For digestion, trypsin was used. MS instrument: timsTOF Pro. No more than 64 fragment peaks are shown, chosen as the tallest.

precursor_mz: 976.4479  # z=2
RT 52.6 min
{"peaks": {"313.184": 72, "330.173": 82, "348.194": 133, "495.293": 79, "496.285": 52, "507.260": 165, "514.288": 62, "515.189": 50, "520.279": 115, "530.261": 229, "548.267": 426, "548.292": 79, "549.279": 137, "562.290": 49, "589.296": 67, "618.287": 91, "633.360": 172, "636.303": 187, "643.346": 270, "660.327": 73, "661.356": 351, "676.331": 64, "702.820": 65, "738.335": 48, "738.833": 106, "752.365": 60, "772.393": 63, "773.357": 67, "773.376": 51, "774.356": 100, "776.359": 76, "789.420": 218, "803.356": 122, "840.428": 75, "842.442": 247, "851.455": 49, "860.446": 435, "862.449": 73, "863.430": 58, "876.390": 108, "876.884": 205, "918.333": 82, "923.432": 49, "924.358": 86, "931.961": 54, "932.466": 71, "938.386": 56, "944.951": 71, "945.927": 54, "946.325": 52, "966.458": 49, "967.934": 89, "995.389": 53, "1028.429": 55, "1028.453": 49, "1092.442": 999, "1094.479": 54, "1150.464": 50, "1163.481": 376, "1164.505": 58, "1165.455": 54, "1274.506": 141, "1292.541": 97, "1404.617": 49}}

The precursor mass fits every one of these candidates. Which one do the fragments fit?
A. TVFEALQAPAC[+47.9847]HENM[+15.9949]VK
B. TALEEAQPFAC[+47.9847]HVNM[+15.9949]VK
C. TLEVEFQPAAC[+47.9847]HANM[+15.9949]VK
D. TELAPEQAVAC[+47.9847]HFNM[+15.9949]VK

A - TVFEALQAPAC[+47.9847]HENM[+15.9949]VK.

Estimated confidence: 0.90
Labelled peaks:
m/z 313.184: internal-ALQ
m/z 348.194: b3+
m/z 507.260: y4+
m/z 520.279: a5+
m/z 530.261: b5-H2O+
m/z 548.267: b5+
m/z 618.287: y5-H2O+
m/z 633.360: a6+
m/z 636.303: y5+
m/z 643.346: b6-H2O+
m/z 661.356: b6+
m/z 702.820: y12++
m/z 738.335: y13++
m/z 772.393: b7-NH3+
m/z 773.357: y6+
m/z 789.420: b7+
m/z 842.442: b8-H2O+
m/z 860.446: b8+
m/z 876.390: y15++
m/z 876.884: y15++ M+1
m/z 924.358: y7+
m/z 967.934: parent-NH3++
m/z 995.389: y8+
m/z 1028.453: y9-CH4SO+
m/z 1092.442: y9+
m/z 1163.481: y10+
m/z 1274.506: y11-NH3+
m/z 1404.617: y12+